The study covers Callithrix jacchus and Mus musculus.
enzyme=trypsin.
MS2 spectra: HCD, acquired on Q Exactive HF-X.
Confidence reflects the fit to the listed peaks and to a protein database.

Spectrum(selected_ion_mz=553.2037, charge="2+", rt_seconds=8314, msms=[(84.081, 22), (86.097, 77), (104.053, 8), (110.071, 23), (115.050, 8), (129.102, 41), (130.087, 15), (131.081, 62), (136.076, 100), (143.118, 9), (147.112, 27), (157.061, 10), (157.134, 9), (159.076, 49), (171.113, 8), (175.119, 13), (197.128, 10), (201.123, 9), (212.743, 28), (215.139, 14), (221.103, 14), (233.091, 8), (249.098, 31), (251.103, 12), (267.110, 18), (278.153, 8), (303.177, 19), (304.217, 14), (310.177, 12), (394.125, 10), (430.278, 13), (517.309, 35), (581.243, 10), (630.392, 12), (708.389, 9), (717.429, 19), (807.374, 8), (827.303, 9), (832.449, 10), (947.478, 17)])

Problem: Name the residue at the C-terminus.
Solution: Lysine (K).

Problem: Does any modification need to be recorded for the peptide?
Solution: Yes, it is modified: carboxymethylation on C7.

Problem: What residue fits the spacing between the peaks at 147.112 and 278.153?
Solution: The residue mass of methionine (M) is 131.040, which matches the gap of 131.041.

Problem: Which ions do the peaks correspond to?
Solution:
147.11	y1
278.15	y2
581.24	y5
827.30	y7
394.13	b3
129.10	y1-H2O
130.09	y1-NH3
251.10	a2
84.08	imm. K-NH3
104.05	imm. M
136.08	imm. Y

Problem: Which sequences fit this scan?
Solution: YDDMAAC[Carboxymethyl]MK, near certain

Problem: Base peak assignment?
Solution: Ion imm. Y is the peak at m/z 136.076: the immonium ion of tyrosine.

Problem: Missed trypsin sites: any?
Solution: None.